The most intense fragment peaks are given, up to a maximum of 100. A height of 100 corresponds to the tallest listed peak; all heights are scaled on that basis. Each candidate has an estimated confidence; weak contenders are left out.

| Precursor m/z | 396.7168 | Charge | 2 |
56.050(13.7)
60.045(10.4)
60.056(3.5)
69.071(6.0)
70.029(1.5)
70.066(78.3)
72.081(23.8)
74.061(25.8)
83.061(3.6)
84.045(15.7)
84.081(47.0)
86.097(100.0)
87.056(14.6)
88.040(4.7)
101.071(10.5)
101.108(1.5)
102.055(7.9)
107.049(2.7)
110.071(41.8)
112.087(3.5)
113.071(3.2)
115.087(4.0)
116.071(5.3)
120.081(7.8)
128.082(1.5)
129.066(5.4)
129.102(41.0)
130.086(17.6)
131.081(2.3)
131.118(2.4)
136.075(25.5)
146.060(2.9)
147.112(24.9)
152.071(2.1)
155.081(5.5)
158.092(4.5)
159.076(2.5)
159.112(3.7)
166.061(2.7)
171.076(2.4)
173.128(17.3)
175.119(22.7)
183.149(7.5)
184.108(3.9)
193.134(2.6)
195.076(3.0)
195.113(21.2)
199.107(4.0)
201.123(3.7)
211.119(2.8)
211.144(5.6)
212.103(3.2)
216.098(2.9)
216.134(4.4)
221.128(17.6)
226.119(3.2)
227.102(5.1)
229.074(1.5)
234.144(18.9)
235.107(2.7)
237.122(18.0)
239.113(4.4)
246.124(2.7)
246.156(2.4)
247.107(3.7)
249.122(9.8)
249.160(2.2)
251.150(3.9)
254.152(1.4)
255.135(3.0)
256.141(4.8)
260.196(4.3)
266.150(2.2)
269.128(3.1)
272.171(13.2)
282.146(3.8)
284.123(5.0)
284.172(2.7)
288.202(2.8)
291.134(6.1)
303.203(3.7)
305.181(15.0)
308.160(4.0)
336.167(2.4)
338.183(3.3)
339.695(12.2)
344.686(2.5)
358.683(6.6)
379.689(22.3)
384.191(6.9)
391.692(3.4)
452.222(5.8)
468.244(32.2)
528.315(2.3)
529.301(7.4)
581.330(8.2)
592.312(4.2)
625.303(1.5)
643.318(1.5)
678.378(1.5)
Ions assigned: imm. S = 60.045 | imm. P = 70.066 | imm. K-NH3 = 84.081 | imm. L/I = 86.097 | a(1) = 87.056 | imm. K = 101.108 | y(1)-H2O = 129.102 | y(1)-NH3 = 130.086 | imm. Y = 136.075 | y(1) = 147.112 | a(2) = 184.108 | b(2)-NH3 = 195.076 | b(2) = 212.103 | y(2)-H2O = 216.134 | y(2) = 234.144 | y(3) = 305.181 | b(3)-NH3 = 308.160 | y(6)(2+) = 339.695 | y(4) = 468.244 | y(5) = 581.330 | y(6) = 678.378
What it could be:
* NPLYASK | 0.99
PTMs: none | Formula: C36H57N9O11 | Calculated mass: 791.4178 Da | Error: +1.6 ppm | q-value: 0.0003 | Protein: Protein DOM34 (DOM34, P33309) | Organism: Saccharomyces cerevisiae

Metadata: This one is from Saccharomyces cerevisiae. Sample details: material: whole cell lysate, affinity pulldown eluate; medium: YPD; time: mid-exponential phase. Protein cleavage by trypsin. The mass spectrometer was Q Exactive.